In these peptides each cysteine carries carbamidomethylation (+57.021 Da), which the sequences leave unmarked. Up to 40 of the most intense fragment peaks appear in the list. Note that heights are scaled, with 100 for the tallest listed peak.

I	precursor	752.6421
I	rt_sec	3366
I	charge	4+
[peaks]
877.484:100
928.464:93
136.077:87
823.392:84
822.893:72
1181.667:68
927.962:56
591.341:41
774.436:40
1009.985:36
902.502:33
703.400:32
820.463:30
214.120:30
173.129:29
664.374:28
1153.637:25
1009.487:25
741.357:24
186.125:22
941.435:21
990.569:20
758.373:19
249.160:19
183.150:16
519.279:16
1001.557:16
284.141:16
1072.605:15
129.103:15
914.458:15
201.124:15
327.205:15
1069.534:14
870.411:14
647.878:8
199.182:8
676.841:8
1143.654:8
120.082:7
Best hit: RETPEGAEAKPWYEPIYLGGVFQLEK
P(correct): 90%
Not ruled out: none
Modifications: none | Precursor error: +8.8 ppm | Intensity explained: 68% | From protein: Tumor necrosis factor (TNF, P01375) | Residues: 179-204 | Residues whose order the peaks leave open: R1-A7, P11-W12, P15-I16, G20-V21, F22-K26
Matched peaks:
| m/z | ion |
|---|---|
| 877.484 | y8 |
| 928.464 | b16(2+) 13C |
| 136.077 | Y immonium |
| 823.392 | b14(2+) 13C |
| 822.893 | b14(2+) |
| 927.962 | b16(2+) |
| 1009.985 | b17(2+) 13C |
| 820.463 | y7 |
| 214.120 | int GGV |
| 664.374 | y5 |
| 1153.637 | y10 |
| 1009.487 | b17(2+) |
| 741.357 | b7 |
| 941.435 | b9 |
| 990.569 | y9 |
| 758.373 | b13(2+) |
| 284.141 | int PW |
| 129.103 | y1-H2O |
| 327.205 | int LGGV |
| 1069.534 | b10 |
| 870.411 | b8 |
| 676.841 | b12(2+) |
| 120.082 | F immonium |

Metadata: The sample material stems from Homo sapiens. Precursor fragmentation: HCD.